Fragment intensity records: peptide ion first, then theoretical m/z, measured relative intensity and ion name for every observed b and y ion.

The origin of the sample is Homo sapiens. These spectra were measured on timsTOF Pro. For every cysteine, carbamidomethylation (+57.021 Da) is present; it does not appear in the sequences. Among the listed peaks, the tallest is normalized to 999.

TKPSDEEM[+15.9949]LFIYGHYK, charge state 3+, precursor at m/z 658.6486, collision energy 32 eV
	Masse 230.150, Int. 383 = b_2
	Masse 310.176, Int. 484 = y_2
	Masse 390.706, Int. 420 = y_6 2+
	Masse 394.177, Int. 691 = b_7 2+
	Masse 447.235, Int. 409 = y_3
	Masse 464.240, Int. 425 = y_7 2+
	Masse 467.695, Int. 117 = b_8 2+
	Masse 504.257, Int. 324 = y_4
	Masse 524.237, Int. 351 = b_9 2+
	Masse 529.262, Int. 452 = b_5
	Masse 654.313, Int. 457 = b_11 2+
	Masse 658.304, Int. 372 = b_6
	Masse 658.821, Int. 276 = y_10 2+
	Masse 667.320, Int. 999 = y_5
	Masse 780.404, Int. 617 = y_6
	Masse 787.347, Int. 409 = b_7
	Masse 824.372, Int. 64 = y_13 2+
	Masse 872.898, Int. 569 = y_14 2+
	Masse 927.472, Int. 292 = y_7
	Masse 934.382, Int. 595 = b_8
	Masse 1040.556, Int. 213 = y_8
	Masse 1047.466, Int. 80 = b_9
	Masse 1187.592, Int. 234 = y_9
	Masse 1194.535, Int. 53 = b_10

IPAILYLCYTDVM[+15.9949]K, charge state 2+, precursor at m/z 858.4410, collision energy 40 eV
	Masse 211.144, Int. 803 = b_2
	Masse 282.181, Int. 862 = b_3
	Masse 294.148, Int. 340 = y_2
	Masse 395.265, Int. 999 = b_4
	Masse 508.244, Int. 327 = y_4
	Masse 508.349, Int. 359 = b_5
	Masse 609.291, Int. 450 = y_5
	Masse 671.413, Int. 856 = b_6
	Masse 772.355, Int. 568 = y_6
	Masse 784.497, Int. 307 = b_7
	Masse 932.385, Int. 509 = y_7
	Masse 944.527, Int. 418 = b_8
	Masse 1045.469, Int. 353 = y_8
	Masse 1107.591, Int. 229 = b_9
	Masse 1208.533, Int. 65 = y_9
	Masse 1321.617, Int. 255 = y_10

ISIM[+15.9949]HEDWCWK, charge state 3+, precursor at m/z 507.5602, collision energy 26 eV
	Masse 333.192, Int. 261 = y_2
	Masse 493.223, Int. 291 = y_3
	Masse 530.719, Int. 552 = y_7 2+
	Masse 598.302, Int. 271 = b_5
	Masse 604.237, Int. 301 = y_8 2+
	Masse 660.779, Int. 211 = y_9 2+
	Masse 679.302, Int. 181 = y_4
	Masse 704.295, Int. 999 = y_10 2+
	Masse 794.329, Int. 387 = y_5
	Masse 923.372, Int. 186 = y_6
	Masse 1060.431, Int. 156 = y_7

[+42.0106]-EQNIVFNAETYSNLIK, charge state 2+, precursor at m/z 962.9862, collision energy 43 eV
	Masse 300.119, Int. 233 = b_2
	Masse 373.281, Int. 677 = y_3
	Masse 414.162, Int. 677 = b_3
	Masse 487.324, Int. 255 = y_4
	Masse 527.246, Int. 577 = b_4
	Masse 574.356, Int. 544 = y_5
	Masse 626.314, Int. 999 = b_5
	Masse 737.419, Int. 289 = y_6
	Masse 773.383, Int. 644 = b_6
	Masse 838.467, Int. 644 = y_7
	Masse 887.426, Int. 233 = b_7
	Masse 958.463, Int. 966 = b_8
	Masse 967.509, Int. 555 = y_8
	Masse 1038.547, Int. 644 = y_9
	Masse 1152.589, Int. 244 = y_10
	Masse 1299.658, Int. 677 = y_11
	Masse 1398.726, Int. 366 = y_12
	Masse 1665.776, Int. 488 = b_14

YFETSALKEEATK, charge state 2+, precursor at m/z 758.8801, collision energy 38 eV
	Masse 248.160, Int. 467 = y_2
	Masse 311.139, Int. 999 = b_2
	Masse 319.198, Int. 739 = y_3
	Masse 440.182, Int. 413 = b_3
	Masse 448.240, Int. 201 = y_4
	Masse 541.229, Int. 380 = b_4
	Masse 577.283, Int. 130 = y_5
	Masse 628.261, Int. 597 = b_5
	Masse 699.298, Int. 125 = b_6
	Masse 705.378, Int. 717 = y_6
	Masse 818.462, Int. 239 = y_7
	Masse 889.499, Int. 402 = y_8
	Masse 976.531, Int. 679 = y_9
	Masse 1077.579, Int. 798 = y_10
	Masse 1198.563, Int. 190 = b_10
	Masse 1206.621, Int. 413 = y_11
	Masse 1353.690, Int. 331 = y_12
	Masse 1370.647, Int. 190 = b_12

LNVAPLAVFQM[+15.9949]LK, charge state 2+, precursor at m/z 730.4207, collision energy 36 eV
	Masse 228.134, Int. 999 = b_2
	Masse 327.203, Int. 627 = b_3
	Masse 398.240, Int. 275 = b_4
	Masse 407.232, Int. 331 = y_3
	Masse 495.293, Int. 301 = b_5
	Masse 535.291, Int. 235 = y_4
	Masse 608.377, Int. 296 = b_6
	Masse 679.414, Int. 189 = b_7
	Masse 682.359, Int. 229 = y_5
	Masse 778.482, Int. 209 = b_8
	Masse 781.428, Int. 250 = y_6
	Masse 852.465, Int. 479 = y_7
	Masse 965.549, Int. 61 = y_8
	Masse 1053.609, Int. 51 = b_10
	Masse 1062.602, Int. 341 = y_9
	Masse 1133.639, Int. 178 = y_10
	Masse 1346.750, Int. 127 = y_12

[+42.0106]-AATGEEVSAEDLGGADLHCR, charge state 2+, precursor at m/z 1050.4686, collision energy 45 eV
	Masse 472.209, Int. 937 = y_3
	Masse 585.293, Int. 671 = y_4
	Masse 601.246, Int. 718 = b_6
	Masse 700.315, Int. 999 = b_7
	Masse 700.320, Int. 968 = y_5
	Masse 828.378, Int. 718 = y_7
	Masse 885.400, Int. 328 = y_8
	Masse 998.484, Int. 406 = y_9
	Masse 1102.453, Int. 359 = b_11
	Masse 1242.553, Int. 406 = y_11
	Masse 1400.618, Int. 375 = b_15

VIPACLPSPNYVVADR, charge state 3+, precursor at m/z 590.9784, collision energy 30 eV
	Masse 460.251, Int. 418 = y_4
	Masse 559.320, Int. 507 = y_5
	Masse 695.843, Int. 336 = y_12 2+
	Masse 722.383, Int. 336 = y_6
	Masse 751.417, Int. 999 = b_7
	Masse 836.426, Int. 522 = y_7
	Masse 838.449, Int. 410 = b_8
	Masse 1117.564, Int. 89 = y_10

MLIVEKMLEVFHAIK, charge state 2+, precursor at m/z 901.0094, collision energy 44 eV
	Masse 245.132, Int. 999 = b_2
	Masse 260.197, Int. 698 = y_2
	Masse 331.234, Int. 523 = y_3
	Masse 358.216, Int. 539 = b_3
	Masse 468.293, Int. 563 = y_4
	Masse 586.327, Int. 491 = b_5
	Masse 615.361, Int. 222 = y_5
	Masse 714.430, Int. 928 = y_6
	Masse 843.472, Int. 317 = y_7
	Masse 845.462, Int. 87 = b_7
	Masse 956.556, Int. 190 = y_8
	Masse 958.546, Int. 174 = b_8
	Masse 1443.803, Int. 262 = y_12

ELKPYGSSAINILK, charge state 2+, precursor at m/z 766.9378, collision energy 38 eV
	Masse 260.197, Int. 999 = y_2
	Masse 371.229, Int. 743 = b_3
	Masse 468.282, Int. 290 = b_4
	Masse 487.324, Int. 801 = y_4
	Masse 600.408, Int. 674 = y_5
	Masse 631.345, Int. 128 = b_5
	Masse 671.445, Int. 569 = y_6
	Masse 688.366, Int. 314 = b_6
	Masse 758.477, Int. 720 = y_7
	Masse 862.430, Int. 383 = b_8
	Masse 902.531, Int. 801 = y_9
	Masse 933.468, Int. 407 = b_9
	Masse 1046.552, Int. 488 = b_10
	Masse 1065.594, Int. 314 = y_10
	Masse 1162.647, Int. 767 = y_11
	Masse 1386.763, Int. 441 = b_13

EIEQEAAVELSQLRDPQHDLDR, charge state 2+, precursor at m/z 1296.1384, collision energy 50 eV
	Masse 403.230, Int. 999 = y_3
	Masse 500.235, Int. 507 = b_4
	Masse 518.257, Int. 661 = y_4
	Masse 700.315, Int. 845 = b_6
	Masse 880.427, Int. 845 = y_7

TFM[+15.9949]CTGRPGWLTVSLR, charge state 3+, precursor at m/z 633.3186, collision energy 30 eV
	Masse 249.123, Int. 417 = b_2
	Masse 375.235, Int. 280 = y_3
	Masse 396.159, Int. 192 = b_3
	Masse 474.303, Int. 588 = y_4
	Masse 514.798, Int. 390 = y_9 2+
	Masse 556.189, Int. 581 = b_4
	Masse 575.351, Int. 164 = y_5
	Masse 592.849, Int. 356 = y_10 2+
	Masse 621.359, Int. 493 = y_11 2+
	Masse 662.302, Int. 267 = b_11 2+
	Masse 671.883, Int. 540 = y_12 2+
	Masse 688.435, Int. 205 = y_6
	Masse 751.898, Int. 794 = y_13 2+
	Masse 825.416, Int. 999 = y_14 2+
	Masse 874.515, Int. 150 = y_7
	Masse 931.536, Int. 294 = y_8
	Masse 1028.589, Int. 240 = y_9